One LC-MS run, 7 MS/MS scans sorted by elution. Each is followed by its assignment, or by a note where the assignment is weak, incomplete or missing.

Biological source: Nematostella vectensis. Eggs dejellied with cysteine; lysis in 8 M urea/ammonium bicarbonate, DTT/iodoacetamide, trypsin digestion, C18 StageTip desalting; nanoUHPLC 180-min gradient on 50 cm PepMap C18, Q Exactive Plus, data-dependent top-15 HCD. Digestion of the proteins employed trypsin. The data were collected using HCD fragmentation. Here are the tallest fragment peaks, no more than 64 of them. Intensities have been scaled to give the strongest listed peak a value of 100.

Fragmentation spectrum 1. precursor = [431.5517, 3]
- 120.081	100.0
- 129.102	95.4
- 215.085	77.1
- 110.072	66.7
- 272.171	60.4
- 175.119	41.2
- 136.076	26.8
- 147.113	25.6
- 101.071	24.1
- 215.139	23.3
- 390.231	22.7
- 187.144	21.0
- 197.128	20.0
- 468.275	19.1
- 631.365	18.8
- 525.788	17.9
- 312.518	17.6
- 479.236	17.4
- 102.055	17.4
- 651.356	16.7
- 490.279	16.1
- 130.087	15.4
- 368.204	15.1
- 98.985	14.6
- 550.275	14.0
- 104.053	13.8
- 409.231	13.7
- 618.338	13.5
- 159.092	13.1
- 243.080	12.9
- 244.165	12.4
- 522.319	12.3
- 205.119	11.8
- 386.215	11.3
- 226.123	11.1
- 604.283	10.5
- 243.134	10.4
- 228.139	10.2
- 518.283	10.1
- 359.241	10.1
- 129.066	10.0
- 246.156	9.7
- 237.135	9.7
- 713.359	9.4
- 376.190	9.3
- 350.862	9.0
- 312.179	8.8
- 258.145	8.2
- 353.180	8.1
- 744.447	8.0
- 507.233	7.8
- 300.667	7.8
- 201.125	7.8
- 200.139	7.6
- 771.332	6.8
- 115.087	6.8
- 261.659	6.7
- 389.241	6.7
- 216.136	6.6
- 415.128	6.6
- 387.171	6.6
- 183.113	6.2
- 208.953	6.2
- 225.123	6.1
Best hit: C[Pyro-carbamidomethyl]VDGVKEIHPR
Chance of being right: 75%
Other candidates: other 25%
Fragment matches: 102.055 [imm(E)], 110.072 [imm(H)], 175.119 [y1], 205.119 [y3++], 215.085 [a2], 243.080 [b2], 261.659 [y4++], 272.171 [y2], 312.518 [y8+++], 350.862 [y9+++], 390.231 [y6++], 409.231 [y3], 415.128 [b4], 468.275 [y8++], 522.319 [y4], 525.788 [y9++], 651.356 [y5], 771.332 [b7]

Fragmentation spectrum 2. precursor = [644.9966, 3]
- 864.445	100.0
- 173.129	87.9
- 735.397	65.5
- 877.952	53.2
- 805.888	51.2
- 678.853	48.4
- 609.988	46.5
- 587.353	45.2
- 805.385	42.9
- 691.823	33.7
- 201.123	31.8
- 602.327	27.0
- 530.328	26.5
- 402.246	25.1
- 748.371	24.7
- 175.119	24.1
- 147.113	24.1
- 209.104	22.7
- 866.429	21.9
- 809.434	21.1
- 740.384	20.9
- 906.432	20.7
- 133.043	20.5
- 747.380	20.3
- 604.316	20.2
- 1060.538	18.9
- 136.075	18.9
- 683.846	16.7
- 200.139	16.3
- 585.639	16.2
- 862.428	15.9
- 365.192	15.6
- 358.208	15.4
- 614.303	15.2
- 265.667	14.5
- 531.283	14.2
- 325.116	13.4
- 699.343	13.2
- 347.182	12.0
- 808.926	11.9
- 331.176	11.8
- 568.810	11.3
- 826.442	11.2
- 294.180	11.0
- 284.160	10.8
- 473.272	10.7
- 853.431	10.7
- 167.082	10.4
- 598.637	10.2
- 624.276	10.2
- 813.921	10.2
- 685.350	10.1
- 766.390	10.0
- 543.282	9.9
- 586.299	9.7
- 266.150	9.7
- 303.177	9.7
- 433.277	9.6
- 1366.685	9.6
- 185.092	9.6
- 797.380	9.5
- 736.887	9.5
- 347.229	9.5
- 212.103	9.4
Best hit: TVAESGLDVYAHNVETVK at M+1
Chance of being right: 70%
Other candidates: other 30%
Fragment matches: 136.075 [imm(Y)], 147.113 [y1], 173.129 [a2], 201.123 [b2], 347.229 [y3], 766.390 [y14++], 826.442 [y7], 866.429 [y16++], 1060.538 [y9]

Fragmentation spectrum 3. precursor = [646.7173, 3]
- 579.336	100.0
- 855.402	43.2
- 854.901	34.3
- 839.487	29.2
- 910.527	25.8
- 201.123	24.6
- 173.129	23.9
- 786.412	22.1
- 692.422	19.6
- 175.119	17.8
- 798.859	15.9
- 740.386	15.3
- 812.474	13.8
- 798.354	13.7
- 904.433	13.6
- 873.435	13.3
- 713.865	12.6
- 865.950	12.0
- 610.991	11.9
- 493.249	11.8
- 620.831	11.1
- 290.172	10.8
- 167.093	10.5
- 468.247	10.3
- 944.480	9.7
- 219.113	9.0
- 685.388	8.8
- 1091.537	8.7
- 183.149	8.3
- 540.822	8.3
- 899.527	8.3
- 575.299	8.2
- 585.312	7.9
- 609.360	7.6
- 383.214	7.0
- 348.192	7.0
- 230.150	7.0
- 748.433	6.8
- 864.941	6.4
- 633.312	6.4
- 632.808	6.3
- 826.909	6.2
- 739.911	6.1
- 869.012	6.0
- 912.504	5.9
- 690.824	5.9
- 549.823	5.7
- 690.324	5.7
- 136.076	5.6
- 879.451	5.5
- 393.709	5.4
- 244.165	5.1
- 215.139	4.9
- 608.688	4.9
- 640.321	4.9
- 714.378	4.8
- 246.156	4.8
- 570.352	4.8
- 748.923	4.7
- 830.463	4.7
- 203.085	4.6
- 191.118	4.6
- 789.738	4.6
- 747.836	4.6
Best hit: ISIKQN[Deamidated]ITKAFLPVHAR at M+1
Chance of being right: 80%
Other candidates: ISIKQ[Deamidated]NITKAFLPVHAR at M+1 10%
Fragment matches for the leading candidate: 173.129 [a2], 175.119 [y1], 191.118 [internal-AF-CO], 201.123 [b2], 215.139 [internal-IT], 219.113 [internal-AF], 230.150 [internal-TK], 246.156 [y2], 290.172 [y5++], 383.214 [y3], 540.822 [b10-H2O++], 579.336 [y5], 608.688 [y16+++], 685.388 [b6], 692.422 [y6], 739.911 [y13-NH3++], 812.474 [y14++], 839.487 [y7], 869.012 [y15++], 899.527 [b8], 910.527 [y8]

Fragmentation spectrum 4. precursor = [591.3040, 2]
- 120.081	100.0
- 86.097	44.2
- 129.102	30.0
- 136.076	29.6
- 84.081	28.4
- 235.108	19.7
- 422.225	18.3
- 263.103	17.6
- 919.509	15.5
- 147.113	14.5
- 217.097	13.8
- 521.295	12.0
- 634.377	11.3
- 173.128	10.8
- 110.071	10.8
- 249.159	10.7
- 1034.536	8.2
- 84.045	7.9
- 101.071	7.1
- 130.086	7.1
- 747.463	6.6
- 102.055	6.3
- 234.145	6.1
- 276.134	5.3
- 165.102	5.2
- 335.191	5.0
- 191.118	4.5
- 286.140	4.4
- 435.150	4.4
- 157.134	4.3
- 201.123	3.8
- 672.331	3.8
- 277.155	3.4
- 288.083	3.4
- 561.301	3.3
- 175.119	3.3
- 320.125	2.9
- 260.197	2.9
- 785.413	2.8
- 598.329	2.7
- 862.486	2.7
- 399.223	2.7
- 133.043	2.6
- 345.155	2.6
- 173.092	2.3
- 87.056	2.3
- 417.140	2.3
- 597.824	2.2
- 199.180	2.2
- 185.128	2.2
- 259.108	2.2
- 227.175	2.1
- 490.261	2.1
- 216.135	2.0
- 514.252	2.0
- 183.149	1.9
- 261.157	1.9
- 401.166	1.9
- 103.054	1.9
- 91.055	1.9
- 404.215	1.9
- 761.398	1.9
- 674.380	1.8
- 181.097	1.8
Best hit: FDGDLLVSTSK
Chance of being right: 99%
Mods: none
Explained intensity: 68%
Fragment matches: 84.081 [imm(K-NH3)], 86.097 [imm(L/I)], 120.081 [imm(F)], 129.102 [y1-H2O], 130.086 [y1-NH3], 147.113 [y1], 199.180 [internal-LL-CO], 216.135 [y2-H2O], 227.175 [internal-LL], 234.145 [y2], 235.108 [a2], 263.103 [b2], 286.140 [internal-GDL], 288.083 [internal-DGD], 320.125 [b3], 335.191 [y3], 399.223 [internal-GDLL], 401.166 [internal-DGDL], 404.215 [y4-H2O], 417.140 [b4-H2O], 422.225 [y4], 435.150 [b4], 521.295 [y5], 634.377 [y6], 747.463 [y7], 862.486 [y8], 919.509 [y9], 1034.536 [y10]

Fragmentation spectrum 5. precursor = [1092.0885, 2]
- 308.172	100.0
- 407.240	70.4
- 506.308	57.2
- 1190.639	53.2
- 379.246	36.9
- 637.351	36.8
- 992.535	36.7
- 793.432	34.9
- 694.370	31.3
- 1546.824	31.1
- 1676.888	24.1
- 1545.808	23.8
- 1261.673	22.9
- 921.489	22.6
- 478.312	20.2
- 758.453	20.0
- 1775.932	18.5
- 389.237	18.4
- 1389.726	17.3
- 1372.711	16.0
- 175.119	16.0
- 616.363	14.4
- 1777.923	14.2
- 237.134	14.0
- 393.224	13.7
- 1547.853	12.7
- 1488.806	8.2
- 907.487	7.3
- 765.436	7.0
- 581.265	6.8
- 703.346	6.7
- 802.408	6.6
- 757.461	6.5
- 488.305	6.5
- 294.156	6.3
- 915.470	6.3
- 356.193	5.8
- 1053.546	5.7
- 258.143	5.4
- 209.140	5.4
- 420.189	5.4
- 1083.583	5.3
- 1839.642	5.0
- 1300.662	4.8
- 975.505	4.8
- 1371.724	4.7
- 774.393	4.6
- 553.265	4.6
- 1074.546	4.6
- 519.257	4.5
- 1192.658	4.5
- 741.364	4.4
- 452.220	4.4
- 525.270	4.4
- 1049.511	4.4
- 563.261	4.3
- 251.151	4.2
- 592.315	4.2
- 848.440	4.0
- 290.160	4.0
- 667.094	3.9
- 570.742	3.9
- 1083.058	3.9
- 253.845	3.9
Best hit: LGHVVMGVQAPSVYQQVIEK at M+1
Chance of being right: 99%
Mods: none
Explained intensity: 81%
Fragment matches: 209.140 [internal-HV-CO], 237.134 [internal-HV], 258.143 [y2-H2O], 290.160 [b3-H2O], 294.156 [internal-GHV], 308.172 [b3], 356.193 [internal-QQV], 379.246 [a4], 389.237 [y3], 393.224 [internal-GHVV], 407.240 [b4], 420.189 [internal-YQQ], 478.312 [a5], 488.305 [y4], 506.308 [b5], 519.257 [internal-VYQQ], 616.363 [y5], 637.351 [b6], 694.370 [b7], 793.432 [b8], 907.487 [y7], 921.489 [b9], 975.505 [b10-NH3], 992.535 [b10], 1083.058 [precursor-NH3++], 1190.639 [y10], 1261.673 [y11], 1371.724 [y12-H2O], 1372.711 [y12-NH3], 1389.726 [y12], 1488.806 [y13], 1545.808 [y14], 1546.824 [y14 isotope], 1676.888 [y15], 1775.932 [y16]

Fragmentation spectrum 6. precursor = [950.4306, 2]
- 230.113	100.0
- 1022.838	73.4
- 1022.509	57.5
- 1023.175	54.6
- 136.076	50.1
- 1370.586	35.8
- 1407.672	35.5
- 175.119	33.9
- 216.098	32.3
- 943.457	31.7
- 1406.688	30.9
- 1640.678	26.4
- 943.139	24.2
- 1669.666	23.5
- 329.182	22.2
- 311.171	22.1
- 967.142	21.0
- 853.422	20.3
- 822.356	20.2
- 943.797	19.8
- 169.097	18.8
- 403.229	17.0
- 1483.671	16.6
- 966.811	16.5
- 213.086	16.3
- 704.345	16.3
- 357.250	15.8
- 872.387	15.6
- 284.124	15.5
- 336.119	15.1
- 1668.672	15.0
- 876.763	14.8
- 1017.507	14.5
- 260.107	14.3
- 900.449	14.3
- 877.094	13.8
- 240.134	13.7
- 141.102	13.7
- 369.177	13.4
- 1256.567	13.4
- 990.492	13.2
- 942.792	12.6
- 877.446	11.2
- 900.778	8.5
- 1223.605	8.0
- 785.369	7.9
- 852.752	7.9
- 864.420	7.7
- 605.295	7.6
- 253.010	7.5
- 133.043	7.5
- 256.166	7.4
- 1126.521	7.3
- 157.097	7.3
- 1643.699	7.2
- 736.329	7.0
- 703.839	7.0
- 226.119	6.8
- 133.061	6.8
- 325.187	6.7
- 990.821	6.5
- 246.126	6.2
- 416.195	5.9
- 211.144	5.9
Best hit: GVVC[Carbamidomethyl]IDEFDKMSDIDR at M+1
Chance of being right: 90%
Mods: carbamidomethylation on C4
Explained intensity: 15%
Fragment matches: 133.043 [imm(C(cam))], 157.097 [b2], 175.119 [y1], 256.166 [b3], 403.229 [y3], 416.195 [b4], 605.295 [y5], 736.329 [y6], 822.356 [y13++], 864.420 [y7], 1126.521 [y9], 1370.586 [y11], 1483.671 [y12], 1643.699 [y13]

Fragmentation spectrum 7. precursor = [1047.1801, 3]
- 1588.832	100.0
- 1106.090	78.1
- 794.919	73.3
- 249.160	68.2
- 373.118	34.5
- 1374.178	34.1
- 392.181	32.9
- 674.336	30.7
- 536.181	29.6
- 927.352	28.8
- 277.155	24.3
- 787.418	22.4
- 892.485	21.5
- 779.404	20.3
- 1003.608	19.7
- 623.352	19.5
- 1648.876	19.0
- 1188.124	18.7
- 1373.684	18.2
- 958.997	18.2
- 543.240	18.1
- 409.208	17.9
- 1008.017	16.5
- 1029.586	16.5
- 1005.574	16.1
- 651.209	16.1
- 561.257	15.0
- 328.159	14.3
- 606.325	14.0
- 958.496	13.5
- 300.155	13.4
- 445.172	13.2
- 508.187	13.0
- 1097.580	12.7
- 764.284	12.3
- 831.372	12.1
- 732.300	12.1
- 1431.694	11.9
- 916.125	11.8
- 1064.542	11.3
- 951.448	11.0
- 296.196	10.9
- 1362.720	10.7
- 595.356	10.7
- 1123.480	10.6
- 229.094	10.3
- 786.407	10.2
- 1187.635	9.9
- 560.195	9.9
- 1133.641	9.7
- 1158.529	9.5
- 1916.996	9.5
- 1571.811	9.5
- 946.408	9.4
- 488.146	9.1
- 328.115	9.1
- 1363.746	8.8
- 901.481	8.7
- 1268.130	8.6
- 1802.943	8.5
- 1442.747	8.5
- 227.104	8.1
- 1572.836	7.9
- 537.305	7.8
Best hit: YLDPDC[Carbamidomethyl]YPVVNGGVPETQQLLNQKFDK at M+2
Chance of being right: 95%
Mods: carbamidomethylation on C6
Explained intensity: 68%
Fragment matches: 227.104 [internal-PE], 229.094 [internal-NGG], 249.160 [a2], 277.155 [b2], 296.196 [internal-PVV], 328.115 [internal-DPD], 328.159 [internal-VNGG], 373.118 [internal-PDC[Carbamidomethyl]], 392.181 [b3], 409.208 [y3], 488.146 [internal-DPDC[Carbamidomethyl]], 536.181 [internal-PDC[Carbamidomethyl]Y], 537.305 [y4], 732.300 [internal-PDC[Carbamidomethyl]YPV], 764.284 [b6], 779.404 [y6], 786.407 [y13-NH3++], 794.919 [y13++], 892.485 [y7], 901.481 [y16++], 916.125 [y24+++], 927.352 [b7], 958.496 [y17++], 958.997 [y17++ isotope], 1005.574 [y8], 1008.017 [y18++], 1097.580 [y20-NH3++], 1106.090 [y20++], 1123.480 [b9], 1133.641 [y9], 1187.635 [y21++], 1362.720 [y11], 1373.684 [y24++], 1374.178 [y24++ isotope], 1571.811 [y13-NH3], 1588.832 [y13]